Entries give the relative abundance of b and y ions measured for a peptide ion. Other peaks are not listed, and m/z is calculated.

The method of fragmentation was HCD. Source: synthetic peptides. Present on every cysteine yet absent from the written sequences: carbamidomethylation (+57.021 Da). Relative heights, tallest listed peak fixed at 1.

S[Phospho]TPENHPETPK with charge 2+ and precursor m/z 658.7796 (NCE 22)
[244.166,0.150] (y(2))
[269.053,0.010] (b(2))
[345.213,0.090] (y(3))
[524.757,1.000] (y(9)^2)
[571.309,0.250] (y(5))
[575.280,0.330] (y(10)^2)
[708.367,0.050] (y(6))
[746.250,0.160] (b(6))
[822.410,0.050] (y(7))
[951.453,0.020] (y(8))
[972.346,0.040] (b(8))
[1048.506,0.040] (y(9))
[1073.394,0.080] (b(9))

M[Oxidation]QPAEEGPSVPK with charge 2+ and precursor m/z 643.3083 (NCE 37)
[147.113,0.140] (y(1))
[244.166,1.000] (y(2))
[276.101,0.460] (b(2))
[343.234,0.050] (y(3))
[373.154,0.050] (b(3))
[430.266,0.010] (y(4))
[444.191,0.030] (b(4))
[505.761,0.080] (y(10)^2)
[527.319,0.140] (y(5))
[573.234,0.020] (b(5))
[584.340,0.250] (y(6))
[702.276,0.020] (b(6))
[713.383,0.130] (y(7))
[759.298,0.010] (b(7))
[842.425,0.130] (y(8))
[913.463,0.140] (y(9))
[1010.515,0.700] (y(10))
[1138.574,0.010] (y(11))

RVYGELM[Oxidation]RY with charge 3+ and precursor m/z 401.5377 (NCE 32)
[182.081,0.310] (y(1))
[256.177,0.830] (b(2))
[299.655,0.080] (y(4)^2)
[338.182,0.280] (y(2))
[419.240,0.510] (b(3))
[476.262,1.000] (b(4))
[485.218,0.760] (y(3))
[598.302,0.340] (y(4))
[605.304,0.910] (b(5))
[718.388,0.040] (b(6))
[727.344,0.030] (y(5))
[784.366,0.030] (y(6))